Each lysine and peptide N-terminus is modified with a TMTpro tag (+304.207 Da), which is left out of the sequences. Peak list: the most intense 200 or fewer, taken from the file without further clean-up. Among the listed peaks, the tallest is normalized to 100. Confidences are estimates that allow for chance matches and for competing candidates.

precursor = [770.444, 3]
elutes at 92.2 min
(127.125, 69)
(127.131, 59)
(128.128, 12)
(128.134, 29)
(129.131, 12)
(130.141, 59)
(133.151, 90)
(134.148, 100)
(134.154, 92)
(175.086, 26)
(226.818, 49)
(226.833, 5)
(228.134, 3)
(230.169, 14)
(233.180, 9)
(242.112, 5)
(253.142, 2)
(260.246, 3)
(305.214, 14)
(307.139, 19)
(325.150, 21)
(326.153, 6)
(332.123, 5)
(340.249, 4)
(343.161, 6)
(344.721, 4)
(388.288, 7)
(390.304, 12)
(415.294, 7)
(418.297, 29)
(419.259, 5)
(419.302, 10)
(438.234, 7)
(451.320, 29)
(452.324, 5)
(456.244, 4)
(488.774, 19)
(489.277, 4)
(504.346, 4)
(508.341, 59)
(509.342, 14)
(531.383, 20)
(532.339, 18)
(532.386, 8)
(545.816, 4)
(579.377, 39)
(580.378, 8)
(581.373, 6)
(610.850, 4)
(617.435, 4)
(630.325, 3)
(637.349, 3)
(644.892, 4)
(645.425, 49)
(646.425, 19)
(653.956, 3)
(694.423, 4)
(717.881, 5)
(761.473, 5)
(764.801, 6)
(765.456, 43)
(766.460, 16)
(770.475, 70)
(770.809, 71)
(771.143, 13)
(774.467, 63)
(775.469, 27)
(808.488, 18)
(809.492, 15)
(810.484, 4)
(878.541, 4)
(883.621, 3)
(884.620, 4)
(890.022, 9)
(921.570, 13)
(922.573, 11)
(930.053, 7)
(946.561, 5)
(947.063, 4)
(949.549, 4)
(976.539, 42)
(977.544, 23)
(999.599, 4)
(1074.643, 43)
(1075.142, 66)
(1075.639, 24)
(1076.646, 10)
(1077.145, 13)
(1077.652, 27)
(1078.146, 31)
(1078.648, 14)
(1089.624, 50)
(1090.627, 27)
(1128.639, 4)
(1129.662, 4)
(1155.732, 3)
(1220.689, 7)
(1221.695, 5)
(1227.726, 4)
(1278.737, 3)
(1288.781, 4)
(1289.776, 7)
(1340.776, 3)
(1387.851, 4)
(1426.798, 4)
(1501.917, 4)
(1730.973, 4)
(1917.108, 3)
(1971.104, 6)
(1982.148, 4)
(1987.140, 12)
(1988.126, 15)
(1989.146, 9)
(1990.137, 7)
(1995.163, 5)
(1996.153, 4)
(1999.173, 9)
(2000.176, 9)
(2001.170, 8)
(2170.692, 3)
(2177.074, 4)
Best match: NLIEW(ox)LPGSTIWAGK
P(correct): 90%
Mods: oxidation on W5 | Monoisotopic mass: 2308.3076 Da | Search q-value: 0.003 | Observed mass: 2308.310 Da | Order not fixed by the main ion series: P7-T10
Peak annotations: 127.125 [tag reporter], 127.131 [tag reporter], 128.128 [tag reporter], 128.134 [tag reporter], 129.131 [tag reporter], 130.141 [tag reporter], 133.151 [tag reporter], 134.148 [tag reporter], 134.154 [tag reporter], 242.112 [int(PGS)], 305.214 [whole tag], 332.123 [int(EW(ox))], 343.161 [int(PGST)], 419.259 [b1], 451.320 [y1], 452.324 [y1 iso1], 456.244 [int(PGSTI)], 504.346 [a2], 508.341 [y2], 509.342 [y2 iso1], 532.339 [b2], 579.377 [y3], 580.378 [y3 iso1], 610.850 [y9++], 617.435 [a3], 645.425 [b3], 646.425 [b3 iso1], 765.456 [y4], 766.460 [y4 iso1], 774.467 [b4], 775.469 [b4 iso1], 878.541 [y5], 976.539 [b5], 977.544 [b5 iso1], 1089.624 [b6], 1090.627 [b6 iso1], 1220.689 [y9], 1221.695 [y9 iso1]

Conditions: The protein sample was treated with trypsin for digestion. MS/MS acquired on Orbitrap Fusion Lumos.